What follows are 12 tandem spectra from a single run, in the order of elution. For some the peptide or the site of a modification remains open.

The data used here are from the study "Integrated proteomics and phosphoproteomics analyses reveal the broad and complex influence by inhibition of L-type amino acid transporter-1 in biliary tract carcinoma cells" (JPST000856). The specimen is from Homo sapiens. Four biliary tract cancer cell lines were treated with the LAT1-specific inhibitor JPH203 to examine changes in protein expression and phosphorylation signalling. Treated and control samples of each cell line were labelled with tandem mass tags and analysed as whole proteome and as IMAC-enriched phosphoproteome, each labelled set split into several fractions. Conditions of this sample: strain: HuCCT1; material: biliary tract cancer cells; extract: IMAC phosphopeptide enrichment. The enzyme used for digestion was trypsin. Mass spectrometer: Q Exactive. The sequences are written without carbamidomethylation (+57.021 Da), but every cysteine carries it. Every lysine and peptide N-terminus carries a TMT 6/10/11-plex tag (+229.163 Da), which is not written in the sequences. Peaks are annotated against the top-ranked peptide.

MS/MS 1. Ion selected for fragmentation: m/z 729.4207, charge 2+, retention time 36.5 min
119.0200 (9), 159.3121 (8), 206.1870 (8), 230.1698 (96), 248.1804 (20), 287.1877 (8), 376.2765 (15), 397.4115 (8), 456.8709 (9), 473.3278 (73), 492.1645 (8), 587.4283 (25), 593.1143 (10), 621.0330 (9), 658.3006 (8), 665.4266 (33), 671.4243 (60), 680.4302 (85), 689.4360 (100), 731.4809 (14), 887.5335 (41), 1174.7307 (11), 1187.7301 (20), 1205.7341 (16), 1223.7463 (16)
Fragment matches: {"tag ion": 230.1698, "parent-H3PO4²⁺": 680.4302, "y(2)": 473.3278, "b(5)-H3PO4": 887.5335, "b(1)": 587.4283, "y(1)": 376.2765, "b(3)": 731.4809}
First choice: KSGSS[+79.9663]PK
Chance of being right: 0.95
Share of listed intensity explained: 49%; Backbone bonds with an ion: 4 of 6; Protein: Bcl-2-associated transcription factor 1 (BCLAF1, Q9NYF8); Measured neutral mass: 1456.827 Da

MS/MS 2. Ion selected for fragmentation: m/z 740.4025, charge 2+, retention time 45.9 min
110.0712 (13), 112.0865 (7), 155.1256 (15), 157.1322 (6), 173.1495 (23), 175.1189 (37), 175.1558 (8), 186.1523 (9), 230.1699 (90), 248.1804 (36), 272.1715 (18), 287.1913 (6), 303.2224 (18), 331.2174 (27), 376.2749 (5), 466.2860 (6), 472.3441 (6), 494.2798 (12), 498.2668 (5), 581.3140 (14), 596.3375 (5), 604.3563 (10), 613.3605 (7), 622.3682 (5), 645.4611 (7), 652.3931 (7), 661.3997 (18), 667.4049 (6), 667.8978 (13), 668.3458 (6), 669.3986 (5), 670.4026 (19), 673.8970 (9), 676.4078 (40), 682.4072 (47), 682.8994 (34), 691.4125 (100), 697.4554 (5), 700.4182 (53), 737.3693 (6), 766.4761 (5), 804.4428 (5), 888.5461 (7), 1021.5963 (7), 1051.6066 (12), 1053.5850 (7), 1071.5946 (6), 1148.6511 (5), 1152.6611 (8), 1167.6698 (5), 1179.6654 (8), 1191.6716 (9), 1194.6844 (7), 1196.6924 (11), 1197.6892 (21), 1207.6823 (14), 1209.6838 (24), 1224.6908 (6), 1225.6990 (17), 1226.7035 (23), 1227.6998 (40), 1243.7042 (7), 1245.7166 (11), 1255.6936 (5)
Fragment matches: {"parent-H3PO4²⁺": 691.4125, "tag ion": 230.1699, "y(1)": 175.1189, "b(1)": 331.2174, "a(1)": 303.2224, "b(3)": 581.3140, "b(2)": 494.2798, "y(7)-H3PO4": 1051.6066, "b(7)-H3PO4²⁺": 604.3563, "y(3)": 645.4611, "Imm-R-NH3": 112.0865, "y(6)-H3PO4": 888.5461, "b(5)-H3PO4": 737.3693, "a(2)": 466.2860, "b(4)": 668.3458}
First choice: TYSSS[+79.9663]LKR
Chance of being right: 0.95
Share of listed intensity explained: 35%; Backbone bonds with an ion: 6 of 7; Protein: Ladinin-1 (LAD1, O00515); Measured neutral mass: 1478.790 Da

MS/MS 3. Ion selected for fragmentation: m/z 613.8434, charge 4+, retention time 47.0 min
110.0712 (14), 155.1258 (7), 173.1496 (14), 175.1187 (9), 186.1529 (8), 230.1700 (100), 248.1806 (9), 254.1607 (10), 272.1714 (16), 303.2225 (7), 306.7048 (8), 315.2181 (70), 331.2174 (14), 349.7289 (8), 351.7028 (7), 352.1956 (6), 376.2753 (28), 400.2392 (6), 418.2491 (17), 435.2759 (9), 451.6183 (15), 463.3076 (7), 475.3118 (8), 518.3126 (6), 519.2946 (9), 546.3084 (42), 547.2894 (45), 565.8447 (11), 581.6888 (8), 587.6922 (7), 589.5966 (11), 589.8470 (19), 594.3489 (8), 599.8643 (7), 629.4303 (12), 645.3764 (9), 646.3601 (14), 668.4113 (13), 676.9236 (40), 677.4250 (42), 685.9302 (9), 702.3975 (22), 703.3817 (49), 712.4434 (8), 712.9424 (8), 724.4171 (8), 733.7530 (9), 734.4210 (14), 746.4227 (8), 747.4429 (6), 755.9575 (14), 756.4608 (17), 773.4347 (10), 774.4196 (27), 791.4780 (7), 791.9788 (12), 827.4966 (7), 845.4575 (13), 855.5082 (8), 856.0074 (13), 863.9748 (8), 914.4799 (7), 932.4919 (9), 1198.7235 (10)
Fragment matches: {"tag ion": 230.1700, "y(3)²⁺": 315.2181, "y(8)-H3PO4²⁺ 13C": 677.4250, "b(3)": 546.3084, "y(8)-H3PO4²⁺": 676.9236, "y(1)": 376.2753, "b(5)": 702.3975, "b(2)": 418.2491, "y(10)-H3PO4²⁺ 13C": 756.4608, "b(1)": 331.2174, "y(10)-H3PO4²⁺": 755.9575, "y(13)-H3PO4²⁺ 13C": 856.0074, "y(3)": 629.4303, "y(11)-H3PO4²⁺ 13C": 791.9788, "b(6)": 773.4347, "b(4)": 645.3764, "y(3)-NH3²⁺": 306.7048, "y(13)-H3PO4²⁺": 855.5082, "y(4)-H3PO4²⁺": 349.7289, "y(9)-H3PO4²⁺ 13C": 712.9424, "y(9)-H3PO4²⁺": 712.4434, "y(5)-H3PO4": 827.4966, "y(11)-H3PO4²⁺": 791.4780, "a(1)": 303.2225, "b(8)-NH3": 914.4799, "a(3)": 518.3126, "b(2)-H2O": 400.2392}
First choice: TSQVGAASAPAKES[+79.9663]PRK
Chance of being right: 0.99
Share of listed intensity explained: 54%; Backbone bonds with an ion: 8 of 16; Protein: Treacle protein (TCOF1, Q13428); Measured neutral mass: 2451.344 Da

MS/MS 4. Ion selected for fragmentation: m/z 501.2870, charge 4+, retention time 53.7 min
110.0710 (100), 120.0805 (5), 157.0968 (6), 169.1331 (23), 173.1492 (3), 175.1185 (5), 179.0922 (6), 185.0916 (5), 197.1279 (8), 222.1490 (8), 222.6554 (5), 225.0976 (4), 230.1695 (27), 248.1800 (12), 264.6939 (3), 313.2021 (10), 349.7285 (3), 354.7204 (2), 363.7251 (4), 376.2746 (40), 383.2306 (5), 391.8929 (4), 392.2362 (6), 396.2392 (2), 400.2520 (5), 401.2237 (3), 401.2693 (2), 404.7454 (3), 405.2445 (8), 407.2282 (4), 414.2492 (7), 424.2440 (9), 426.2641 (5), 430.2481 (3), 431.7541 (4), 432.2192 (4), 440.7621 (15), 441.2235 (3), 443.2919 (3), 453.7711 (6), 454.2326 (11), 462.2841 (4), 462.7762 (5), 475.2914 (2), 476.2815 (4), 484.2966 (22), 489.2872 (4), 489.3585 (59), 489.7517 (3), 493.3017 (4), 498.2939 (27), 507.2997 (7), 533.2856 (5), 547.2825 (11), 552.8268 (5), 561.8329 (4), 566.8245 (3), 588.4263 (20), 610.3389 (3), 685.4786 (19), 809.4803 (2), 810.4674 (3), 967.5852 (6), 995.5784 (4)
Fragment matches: {"Imm-H": 110.0710, "y(2)": 489.3585, "y(1)": 376.2746, "b(8)-H3PO4²⁺": 498.2939, "tag ion": 230.1695, "internal PV-CO": 169.1331, "y(3)": 588.4263, "y(4)": 685.4786, "b(8)²⁺": 547.2825, "b(6)-H2O²⁺": 454.2326, "b(4)-H3PO4²⁺": 313.2021, "internal PV": 197.1279, "b(2)²⁺": 222.1490, "b(6)-H3PO4²⁺": 414.2492, "internal SP-CO": 157.0968, "b(7)-H3PO4²⁺": 462.7762, "internal SP": 185.0916, "b(2)-NH3": 426.2641, "b(5)-H3PO4²⁺": 363.7251, "internal HS": 225.0976, "b(8)-H3PO4": 995.5784, "b(10)-H3PO4²⁺": 610.3389, "b(2)": 443.2919, "b(9)-H3PO4²⁺": 566.8245, "y(13)-H3PO4²⁺": 809.4803}
First choice: GRLS[+79.9663]TTPAHSPVLK
Chance of being right: 0.90
Lower-ranked matches: GRLST[+79.9663]TPAHSPVLK [0.05]
Too few site-determining ions to place the modification firmly.
Share of listed intensity explained: 67%; Backbone bonds with an ion: 6 of 13; Protein: Angiomotin-like protein 1 (AMOTL1, Q8IY63); Measured neutral mass: 2001.119 Da

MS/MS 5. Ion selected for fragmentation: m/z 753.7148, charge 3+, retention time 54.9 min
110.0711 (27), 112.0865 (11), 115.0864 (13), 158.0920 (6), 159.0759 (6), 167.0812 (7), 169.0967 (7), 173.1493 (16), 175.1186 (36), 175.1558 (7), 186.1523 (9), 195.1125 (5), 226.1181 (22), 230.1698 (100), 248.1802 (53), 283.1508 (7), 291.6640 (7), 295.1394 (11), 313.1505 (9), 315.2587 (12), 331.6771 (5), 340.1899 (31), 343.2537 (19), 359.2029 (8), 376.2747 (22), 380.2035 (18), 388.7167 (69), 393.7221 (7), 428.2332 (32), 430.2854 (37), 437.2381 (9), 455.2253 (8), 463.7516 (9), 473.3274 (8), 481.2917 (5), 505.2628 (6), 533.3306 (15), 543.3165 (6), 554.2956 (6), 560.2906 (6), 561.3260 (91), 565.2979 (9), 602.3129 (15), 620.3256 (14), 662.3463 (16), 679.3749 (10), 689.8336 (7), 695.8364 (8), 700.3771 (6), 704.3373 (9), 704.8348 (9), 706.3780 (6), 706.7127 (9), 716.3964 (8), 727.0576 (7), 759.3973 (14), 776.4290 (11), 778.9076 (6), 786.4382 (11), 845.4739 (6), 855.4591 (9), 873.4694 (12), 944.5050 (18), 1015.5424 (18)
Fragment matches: {"tag ion": 230.1698, "b(3)": 561.3260, "y(6)²⁺": 388.7167, "b(2)": 430.2854, "y(1)": 175.1186, "y(3)-NH3": 428.2332, "y(5)²⁺": 340.1899, "Imm-H": 110.0711, "internal PQ": 226.1181, "b(1)": 343.2537, "y(6)-NH3²⁺": 380.2035, "b(8)": 1015.5424, "b(7)": 944.5050, "y(5)-NH3": 662.3463, "internal PPHNR": 602.3129, "a(3)": 533.3306, "y(6)-NH3": 759.3973, "a(1)": 315.2587, "b(6)": 873.4694, "b(5)": 786.4382, "internal PQS-H2O": 295.1394, "Imm-R-NH3": 112.0865, "y(6)": 776.4290, "y(5)": 679.3749, "y(4)-NH3": 565.2979, "internal PQS": 313.1505, "b(6)-H2O": 855.4591, "internal PQSAA": 455.2253, "y(4)²⁺": 291.6640, "y(4)-NH3²⁺": 283.1508, "b(3)-H2O": 543.3165, "a(6)": 845.4739, "internal SA": 159.0759, "internal PHNR": 505.2628, "y(1)-NH3": 158.0920, "internal PQSAAV": 554.2956, "internal PP": 195.1125, "y(5)-NH3²⁺": 331.6771}
First choice: LSMPQSAAVSTT[+79.9663]PPHNRR
Chance of being right: 0.75
Lower-ranked matches: LSMPQSAAVS[+79.9663]TTPPHNRR [0.15]; LSMPQSAAVST[+79.9663]TPPHNRR [0.10]
Too few site-determining ions to place the modification firmly.
Protein: Ral GTPase-activating protein subunit beta (RALGAPB, Q86X10); Measured neutral mass: 2258.123 Da

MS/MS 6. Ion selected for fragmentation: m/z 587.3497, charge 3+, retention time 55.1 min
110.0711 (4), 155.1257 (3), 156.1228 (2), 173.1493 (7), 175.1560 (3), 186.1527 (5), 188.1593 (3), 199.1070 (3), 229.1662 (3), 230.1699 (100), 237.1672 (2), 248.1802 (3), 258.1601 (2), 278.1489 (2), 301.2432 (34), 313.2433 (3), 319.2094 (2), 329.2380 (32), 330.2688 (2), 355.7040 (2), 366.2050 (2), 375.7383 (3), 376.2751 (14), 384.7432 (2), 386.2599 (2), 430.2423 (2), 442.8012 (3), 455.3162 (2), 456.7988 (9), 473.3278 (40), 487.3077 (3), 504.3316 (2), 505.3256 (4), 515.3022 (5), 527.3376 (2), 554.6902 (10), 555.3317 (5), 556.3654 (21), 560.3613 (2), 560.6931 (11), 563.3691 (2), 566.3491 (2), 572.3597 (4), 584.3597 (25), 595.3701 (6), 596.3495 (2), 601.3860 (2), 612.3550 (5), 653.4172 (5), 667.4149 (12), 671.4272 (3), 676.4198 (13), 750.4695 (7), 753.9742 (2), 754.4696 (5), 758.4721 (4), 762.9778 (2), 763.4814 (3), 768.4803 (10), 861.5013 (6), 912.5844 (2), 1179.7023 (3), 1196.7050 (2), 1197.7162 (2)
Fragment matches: {"tag ion": 230.1699, "y(2)": 473.3278, "a(1)": 301.2432, "b(1)": 329.2380, "internal PEK": 584.3597, "y(3)-H3PO4": 556.3654, "y(1)": 376.2751, "y(8)-H3PO4²⁺": 667.4149, "parent-H3PO4³⁺": 554.6902, "b(4)²⁺": 456.7988, "y(5)-H3PO4": 750.4695, "b(7)-H3PO4²⁺": 595.3701, "b(3)": 555.3317, "y(4)-H3PO4": 653.4172, "b(5)²⁺": 505.3256, "internal EK": 487.3077, "y(5)-H3PO4²⁺": 375.7383, "y(2)-H2O": 455.3162, "y(2)²⁺": 237.1672, "internal PEK-H2O": 566.3491, "b(4)": 912.5844, "a(3)": 527.3376}
First choice: VPEKPPT[+79.9663]PK
Chance of being right: 0.99
Share of listed intensity explained: 69%; Backbone bonds with an ion: 6 of 8; Protein: Junctophilin-1 (JPH1, Q9HDC5); Measured neutral mass: 1759.027 Da

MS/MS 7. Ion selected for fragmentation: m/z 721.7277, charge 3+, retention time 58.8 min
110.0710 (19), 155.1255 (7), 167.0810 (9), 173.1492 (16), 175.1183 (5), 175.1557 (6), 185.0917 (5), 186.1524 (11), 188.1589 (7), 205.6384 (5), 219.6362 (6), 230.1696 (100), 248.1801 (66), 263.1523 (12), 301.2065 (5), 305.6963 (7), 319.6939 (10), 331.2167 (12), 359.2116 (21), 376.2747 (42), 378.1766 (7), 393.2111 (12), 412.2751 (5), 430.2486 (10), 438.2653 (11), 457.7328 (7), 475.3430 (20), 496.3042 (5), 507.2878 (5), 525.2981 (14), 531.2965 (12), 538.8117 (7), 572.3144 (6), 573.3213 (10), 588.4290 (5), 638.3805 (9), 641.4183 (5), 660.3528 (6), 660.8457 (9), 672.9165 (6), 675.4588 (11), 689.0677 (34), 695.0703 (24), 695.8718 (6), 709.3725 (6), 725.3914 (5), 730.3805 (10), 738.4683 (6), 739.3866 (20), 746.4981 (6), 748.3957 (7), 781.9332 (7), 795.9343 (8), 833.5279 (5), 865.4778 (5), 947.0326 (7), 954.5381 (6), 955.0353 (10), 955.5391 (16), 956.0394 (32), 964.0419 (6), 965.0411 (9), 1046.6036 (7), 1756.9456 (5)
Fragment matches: {"tag ion": 230.1696, "y(1)": 376.2747, "parent-H3PO4³⁺": 689.0677, "b(1)": 359.2116, "y(2)": 475.3430, "b(11)-H3PO4²⁺": 739.3866, "a(1)": 331.2167, "b(3)": 531.2965, "y(4)": 675.4588, "b(2)": 430.2486, "b(7)-H3PO4²⁺": 573.3213, "b(12)-H3PO4²⁺": 795.9343, "y(9)-H3PO4": 1046.6036, "b(6)²⁺": 538.8117, "b(10)-H3PO4²⁺": 695.8718, "y(5)": 746.4981, "b(9)-H3PO4²⁺": 660.3528, "y(6)": 833.5279, "y(3)": 588.4290}
First choice: EATMKGS[+79.9663]SSASIVK
Chance of being right: 0.90
Lower-ranked matches: EATMKGSS[+79.9663]SASIVK [0.10]
Too few site-determining ions to place the modification firmly.
Share of listed intensity explained: 43%; Backbone bonds with an ion: 10 of 13; Protein: Desmoglein-2 (DSG2, Q14126); Measured neutral mass: 2162.161 Da

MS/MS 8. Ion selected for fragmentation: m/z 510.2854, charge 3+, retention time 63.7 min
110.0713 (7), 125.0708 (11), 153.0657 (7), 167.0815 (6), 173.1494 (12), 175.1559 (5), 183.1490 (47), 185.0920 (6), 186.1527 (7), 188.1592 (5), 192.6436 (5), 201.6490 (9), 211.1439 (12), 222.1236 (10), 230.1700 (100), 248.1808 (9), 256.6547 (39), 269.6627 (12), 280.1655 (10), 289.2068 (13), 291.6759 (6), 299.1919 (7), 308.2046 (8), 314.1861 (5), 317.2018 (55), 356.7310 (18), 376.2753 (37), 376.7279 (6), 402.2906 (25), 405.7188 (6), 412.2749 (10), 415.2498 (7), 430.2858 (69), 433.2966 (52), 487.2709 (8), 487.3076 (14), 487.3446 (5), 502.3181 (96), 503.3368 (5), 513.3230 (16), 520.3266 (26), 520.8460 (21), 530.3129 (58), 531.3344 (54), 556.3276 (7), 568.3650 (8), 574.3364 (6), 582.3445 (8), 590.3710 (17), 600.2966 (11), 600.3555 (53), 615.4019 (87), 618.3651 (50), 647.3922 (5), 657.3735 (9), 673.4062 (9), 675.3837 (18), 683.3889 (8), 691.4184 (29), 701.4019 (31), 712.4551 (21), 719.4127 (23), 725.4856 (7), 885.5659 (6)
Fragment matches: {"tag ion": 230.1700, "y(3)-H3PO4": 502.3181, "y(4)-H3PO4": 615.4019, "b(2)": 430.2858, "b(1)": 317.2018, "b(3)": 531.3344, "b(4)-H2O": 600.3555, "y(2)": 433.2966, "b(4)": 618.3651, "internal PL-CO": 183.1490, "y(1)": 376.2753, "b(5)-H2O": 701.4019, "a(5)": 691.4184, "a(2)": 402.2906, "b(5)": 719.4127, "y(5)-H3PO4": 712.4551, "y(5)-H3PO4²⁺": 356.7310, "a(4)": 590.3710, "b(3)-H2O": 513.3230, "a(1)": 289.2068, "internal PL": 211.1439, "y(3)": 600.2966, "b(2)-H2O": 412.2749, "y(4)-H3PO4²⁺": 308.2046, "y(5)²⁺": 405.7188, "a(3)": 503.3368}
First choice: SITSTPLS[+79.9663]GK
Chance of being right: 0.99
Share of listed intensity explained: 70%; Backbone bonds with an ion: 8 of 9; Protein: Ankycorbin (RAI14, Q9P0K7); Measured neutral mass: 1527.834 Da

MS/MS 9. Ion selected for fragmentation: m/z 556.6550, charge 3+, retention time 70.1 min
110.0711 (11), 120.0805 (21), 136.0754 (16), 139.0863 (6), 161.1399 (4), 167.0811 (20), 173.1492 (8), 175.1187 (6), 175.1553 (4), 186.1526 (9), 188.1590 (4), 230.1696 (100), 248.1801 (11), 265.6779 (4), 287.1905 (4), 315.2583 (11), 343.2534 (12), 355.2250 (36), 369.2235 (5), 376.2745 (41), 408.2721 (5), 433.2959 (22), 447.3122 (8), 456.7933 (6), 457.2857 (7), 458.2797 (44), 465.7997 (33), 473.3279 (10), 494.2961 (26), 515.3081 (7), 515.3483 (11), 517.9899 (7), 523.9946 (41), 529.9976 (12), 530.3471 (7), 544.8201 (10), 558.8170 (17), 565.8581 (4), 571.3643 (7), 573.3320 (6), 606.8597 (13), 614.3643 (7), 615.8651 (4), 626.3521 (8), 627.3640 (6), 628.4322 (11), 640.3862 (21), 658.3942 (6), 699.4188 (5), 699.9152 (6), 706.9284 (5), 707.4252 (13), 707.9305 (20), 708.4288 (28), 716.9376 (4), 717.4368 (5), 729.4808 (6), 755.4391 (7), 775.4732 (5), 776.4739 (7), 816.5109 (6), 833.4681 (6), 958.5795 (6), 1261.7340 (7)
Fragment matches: {"tag ion": 230.1696, "b(2)": 458.2797, "y(1)": 376.2745, "parent-H3PO4³⁺": 523.9946, "y(6)²⁺": 465.7997, "b(4)-H3PO4": 640.3862, "b(1)": 343.2534, "a(1)": 315.2583, "y(3)-NH3": 628.4322, "y(2)-NH3": 515.3483, "y(9)-H3PO4²⁺": 614.3643, "y(6)-NH3²⁺": 457.2857, "b(3)": 571.3643, "y(5)-NH3": 816.5109, "y(6)-H2O²⁺": 456.7933, "y(4)-NH3": 729.4808, "y(5)-H2O²⁺": 408.2721}
First choice: IDIS[+79.9663]PSTLRK
Chance of being right: 0.85
Lower-ranked matches: IDISPS[+79.9663]TLRK [0.10]
Too few site-determining ions to place the modification firmly.
Share of listed intensity explained: 44%; Backbone bonds with an ion: 5 of 9; Protein: Bcl-2-associated transcription factor 1 (BCLAF1, Q9NYF8); Measured neutral mass: 1666.943 Da

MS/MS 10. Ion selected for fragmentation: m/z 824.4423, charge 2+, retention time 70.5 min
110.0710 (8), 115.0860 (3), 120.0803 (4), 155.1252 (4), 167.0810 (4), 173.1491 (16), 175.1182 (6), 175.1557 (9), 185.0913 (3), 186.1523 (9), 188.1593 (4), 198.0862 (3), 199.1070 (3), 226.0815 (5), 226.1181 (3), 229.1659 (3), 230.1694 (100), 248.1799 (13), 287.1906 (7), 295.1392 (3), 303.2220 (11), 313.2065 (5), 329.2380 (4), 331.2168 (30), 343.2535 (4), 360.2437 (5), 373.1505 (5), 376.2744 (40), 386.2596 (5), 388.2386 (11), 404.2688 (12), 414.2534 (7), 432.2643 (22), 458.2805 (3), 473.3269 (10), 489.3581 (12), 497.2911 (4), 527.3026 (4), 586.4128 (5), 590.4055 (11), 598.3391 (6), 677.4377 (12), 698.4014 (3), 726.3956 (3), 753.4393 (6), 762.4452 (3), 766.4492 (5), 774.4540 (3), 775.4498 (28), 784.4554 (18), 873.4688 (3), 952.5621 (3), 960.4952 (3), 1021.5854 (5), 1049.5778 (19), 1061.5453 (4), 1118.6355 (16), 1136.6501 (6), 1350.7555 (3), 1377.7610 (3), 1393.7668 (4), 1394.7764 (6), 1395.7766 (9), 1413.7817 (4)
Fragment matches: {"tag ion": 230.1694, "y(1)": 376.2744, "b(1)": 331.2168, "parent-H3PO4²⁺": 775.4498, "b(2)": 432.2643, "y(8)-H3PO4": 1118.6355, "a(2)": 404.2688, "y(4)": 677.4377, "y(2)": 489.3581, "y(3)": 590.4055, "a(1)": 303.2220, "b(2)-H2O": 414.2534, "b(4)-H3PO4": 598.3391, "y(7)-H3PO4": 1021.5854, "b(8)-H3PO4": 1061.5453, "Imm-F": 120.0803, "b(6)-H3PO4": 873.4688, "b(5)-H3PO4": 726.3956, "b(7)-H3PO4": 960.4952, "y(6)": 952.5621}
First choice: TTPS[+79.9663]QFSTLK
Chance of being right: 0.98
Share of listed intensity explained: 56%; Backbone bonds with an ion: 7 of 9; Protein: Nipped-B-like protein (NIPBL, Q6KC79); Measured neutral mass: 1646.870 Da

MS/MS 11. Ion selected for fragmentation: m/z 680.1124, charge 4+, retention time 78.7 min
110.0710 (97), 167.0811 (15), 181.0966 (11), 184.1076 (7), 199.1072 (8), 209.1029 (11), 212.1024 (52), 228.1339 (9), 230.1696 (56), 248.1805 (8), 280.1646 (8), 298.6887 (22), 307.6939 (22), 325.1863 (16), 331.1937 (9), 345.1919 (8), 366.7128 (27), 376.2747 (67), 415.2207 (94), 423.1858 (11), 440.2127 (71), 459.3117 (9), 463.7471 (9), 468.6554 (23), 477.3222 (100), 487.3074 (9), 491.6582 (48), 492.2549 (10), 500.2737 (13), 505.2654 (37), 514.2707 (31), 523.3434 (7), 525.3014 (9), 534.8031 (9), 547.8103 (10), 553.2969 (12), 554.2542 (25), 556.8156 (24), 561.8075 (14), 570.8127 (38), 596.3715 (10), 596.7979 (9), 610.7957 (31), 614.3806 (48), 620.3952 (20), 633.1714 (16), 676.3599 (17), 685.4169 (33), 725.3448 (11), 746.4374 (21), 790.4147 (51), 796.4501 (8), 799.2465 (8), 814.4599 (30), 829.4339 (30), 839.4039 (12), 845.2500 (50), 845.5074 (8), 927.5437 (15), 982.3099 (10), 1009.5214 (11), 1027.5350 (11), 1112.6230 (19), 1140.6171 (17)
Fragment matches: {"y(2)": 477.3222, "Imm-H": 110.0710, "b(6)-H3PO4²⁺": 415.2207, "internal PNLD": 440.2127, "y(1)": 376.2747, "tag ion": 230.1696, "internal PN": 212.1024, "b(13)-H3PO4²⁺": 790.4147, "y(3)": 614.3806, "b(9)-H3PO4²⁺": 570.8127, "y(4)": 685.4169, "b(9)-H2O²⁺": 610.7957, "b(8)-H3PO4²⁺": 514.2707, "y(5)": 814.4599, "b(6)-H3PO4": 829.4339, "b(8)-H2O²⁺": 554.2542, "y(3)²⁺": 307.6939, "y(3)-H2O²⁺": 298.6887, "b(11)-H3PO4²⁺": 676.3599, "b(9)-H3PO4": 1140.6171, "internal IPN": 325.1863, "y(6)": 927.5437, "internal PNLDL": 553.2969, "b(13)²⁺": 839.4039, "internal PT-H2O": 181.0966, "b(11)²⁺": 725.3448, "internal AH": 209.1029, "b(8)-H3PO4": 1027.5350, "y(3)-H2O": 596.3715, "internal NL": 228.1339, "y(2)-H2O": 459.3117, "b(7)-H3PO4²⁺": 463.7471, "internal PT": 199.1072, "b(4)²⁺": 345.1919, "y(5)-H2O": 796.4501, "internal PN-CO": 184.1076}
First choice: SRESAS[+79.9663]PTIPNLDLLEAHTK
Chance of being right: 0.98
Share of listed intensity explained: 70%; Backbone bonds with an ion: 9 of 19; Protein: Lysine-specific demethylase PHF2 (PHF2, O75151); Measured neutral mass: 2716.420 Da

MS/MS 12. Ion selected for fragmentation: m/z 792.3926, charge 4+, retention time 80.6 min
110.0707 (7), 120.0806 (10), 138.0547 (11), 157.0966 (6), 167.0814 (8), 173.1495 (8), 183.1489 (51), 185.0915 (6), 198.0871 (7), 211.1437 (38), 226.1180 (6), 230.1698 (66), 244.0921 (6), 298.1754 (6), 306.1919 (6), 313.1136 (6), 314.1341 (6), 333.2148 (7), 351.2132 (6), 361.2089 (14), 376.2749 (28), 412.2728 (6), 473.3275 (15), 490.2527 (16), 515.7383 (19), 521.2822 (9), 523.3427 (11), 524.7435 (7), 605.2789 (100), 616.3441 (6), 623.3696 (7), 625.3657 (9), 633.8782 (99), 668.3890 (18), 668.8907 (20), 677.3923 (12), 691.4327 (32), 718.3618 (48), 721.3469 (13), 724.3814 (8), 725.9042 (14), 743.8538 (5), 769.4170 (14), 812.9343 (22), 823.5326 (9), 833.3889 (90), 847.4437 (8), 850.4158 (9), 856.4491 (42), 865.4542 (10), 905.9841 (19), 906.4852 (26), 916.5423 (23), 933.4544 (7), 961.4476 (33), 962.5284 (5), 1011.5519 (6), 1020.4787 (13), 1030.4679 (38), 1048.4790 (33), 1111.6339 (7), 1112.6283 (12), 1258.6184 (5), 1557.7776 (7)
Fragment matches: {"b(3)": 605.2789, "y(9)²⁺": 633.8782, "b(5)": 833.3889, "tag ion": 230.1698, "internal PL-CO": 183.1489, "b(4)": 718.3618, "y(14)-H3PO4²⁺": 856.4491, "b(7)-H2O": 1030.4679, "internal PL": 211.1437, "b(6)": 961.4476, "b(7)": 1048.4790, "y(4)": 691.4327, "y(1)": 376.2749, "y(15)-H3PO4²⁺ 13C": 906.4852, "y(6)": 916.5423, "y(13)-H3PO4²⁺": 812.9343, "y(10)-H3PO4²⁺ 13C": 668.8907, "y(15)-H3PO4²⁺": 905.9841, "y(10)-H3PO4²⁺": 668.3890, "b(2)": 490.2527, "y(12)-H3PO4²⁺": 769.4170, "b(1)": 361.2089, "y(11)-H3PO4²⁺": 725.9042, "a(7)": 1020.4787, "y(2)": 523.3427, "Imm-F": 120.0806, "y(9)-NH3²⁺": 625.3657, "internal SP-H2O": 167.0814, "a(1)": 333.2148, "a(6)": 933.4544, "internal PQ": 226.1180, "internal SPL": 298.1754, "internal DQ": 244.0921, "internal SP": 185.0915, "internal PPR": 351.2132, "internal SP-CO": 157.0966, "y(16)-H3PO4²⁺": 962.5284, "b(9)": 1258.6184}
First choice: MEDLDQSPLVSSSDS[+79.9663]PPRPQPAFK
Chance of being right: 0.95
Share of listed intensity explained: 81%; Backbone bonds with an ion: 13 of 23; Protein: Reticulon-4 (RTN4, Q9NQC3); Measured neutral mass: 3165.541 Da